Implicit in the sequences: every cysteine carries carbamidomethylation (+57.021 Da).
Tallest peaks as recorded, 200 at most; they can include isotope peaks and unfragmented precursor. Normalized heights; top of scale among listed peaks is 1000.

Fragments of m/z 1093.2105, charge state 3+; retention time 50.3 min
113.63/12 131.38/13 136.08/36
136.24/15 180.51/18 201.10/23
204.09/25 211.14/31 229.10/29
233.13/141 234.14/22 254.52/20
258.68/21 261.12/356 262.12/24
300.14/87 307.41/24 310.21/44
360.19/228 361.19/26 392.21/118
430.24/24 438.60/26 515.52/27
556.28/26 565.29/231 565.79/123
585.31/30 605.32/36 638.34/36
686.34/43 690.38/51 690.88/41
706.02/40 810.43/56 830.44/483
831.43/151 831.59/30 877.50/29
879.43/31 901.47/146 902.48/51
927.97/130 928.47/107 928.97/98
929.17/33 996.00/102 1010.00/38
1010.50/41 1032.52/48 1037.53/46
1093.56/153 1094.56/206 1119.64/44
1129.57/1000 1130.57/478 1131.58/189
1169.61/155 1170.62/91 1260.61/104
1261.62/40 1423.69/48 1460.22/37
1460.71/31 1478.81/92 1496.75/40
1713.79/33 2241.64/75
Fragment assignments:
234.14 y2 +SK
392.21 y4 +SA
605.32 y6 +NV
830.44 y8 +PQ
901.47 y9 +A
1032.52 y10 +M
1129.57 y11 +P
565.29 y11(2+)
1260.61 y12 +M
1423.69 y13 +Y
261.12 b2 +PY
360.19 b3 +V
1169.61 b11
585.31 b11(2+)
690.38 b13(2+) +PL
1478.81 b14 +V
927.97 b18(2+)
556.28 y11-H2O(2+)
233.13 a2
201.10 PM-CO internal
211.14 PL internal
229.10 PM internal
300.14 PMA internal
310.21 PLV internal
638.34 PMRPGV internal
136.08 imm. Y
262.12 b2 isotope
361.19 b3 isotope
565.79 y11(2+) isotope
690.88 b13(2+) isotope
831.43 y8 isotope
902.48 y9 isotope
928.47 b18(2+) isotope
928.97 b18(2+) 2nd isotope
1130.57 y11 isotope
1131.58 y11 2nd isotope
1261.62 y12 isotope
Best match: PYVPMRPGVATPLVSSSDYMPMAPQNVSASK - probable, 90%
PTMs: none | Chemical formula: C144H229N37O44S3 | Monoisotopic mass: 3276.5981 Da | Share of listed intensity explained: 78% | Protein match: Insulin receptor substrate 4 (IRS4, O14654) | Location: 699-729 | Taxon: Homo sapiens | Order taken from the database: P1-Y2, P4-T11, P12-L13, S15-D18, P24-Q25, N26-V27, S28-A29, S30-K31

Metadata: Organism: Homo sapiens. Fragmentation technique: HCD.